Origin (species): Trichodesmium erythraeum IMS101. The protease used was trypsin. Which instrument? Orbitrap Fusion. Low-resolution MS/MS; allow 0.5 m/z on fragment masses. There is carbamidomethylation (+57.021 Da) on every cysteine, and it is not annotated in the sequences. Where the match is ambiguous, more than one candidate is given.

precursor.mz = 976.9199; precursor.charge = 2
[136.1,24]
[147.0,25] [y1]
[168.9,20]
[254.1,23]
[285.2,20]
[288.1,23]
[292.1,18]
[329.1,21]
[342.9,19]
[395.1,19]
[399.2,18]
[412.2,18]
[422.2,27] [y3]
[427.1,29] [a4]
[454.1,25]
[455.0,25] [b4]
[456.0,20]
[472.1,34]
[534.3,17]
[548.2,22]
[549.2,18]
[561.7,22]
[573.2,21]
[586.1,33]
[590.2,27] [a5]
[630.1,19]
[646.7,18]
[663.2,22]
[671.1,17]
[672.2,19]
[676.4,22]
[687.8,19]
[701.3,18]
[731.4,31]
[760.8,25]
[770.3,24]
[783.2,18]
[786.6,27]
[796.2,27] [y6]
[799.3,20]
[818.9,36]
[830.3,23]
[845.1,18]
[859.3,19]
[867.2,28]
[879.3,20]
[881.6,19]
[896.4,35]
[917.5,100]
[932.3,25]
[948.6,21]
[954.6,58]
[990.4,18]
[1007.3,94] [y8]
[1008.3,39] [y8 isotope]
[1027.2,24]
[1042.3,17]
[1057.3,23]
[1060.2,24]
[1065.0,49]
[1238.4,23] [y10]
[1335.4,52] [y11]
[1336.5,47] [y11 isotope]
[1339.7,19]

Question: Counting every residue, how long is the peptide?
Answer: Peptide length = 16 residues.

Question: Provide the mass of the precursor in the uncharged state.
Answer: 1951.825 Da, obtained as 2 × (m/z − 1.00728).

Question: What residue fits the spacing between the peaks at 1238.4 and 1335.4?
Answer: They sit 97.0 apart, and that matches proline (P) (residue mass 97.1).

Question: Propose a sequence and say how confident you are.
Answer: YSFGYPACPNMQDQFK (prob. 0.99)

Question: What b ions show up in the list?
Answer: b4.

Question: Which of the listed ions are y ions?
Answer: y1, y3, y6, y8, y10 and y11.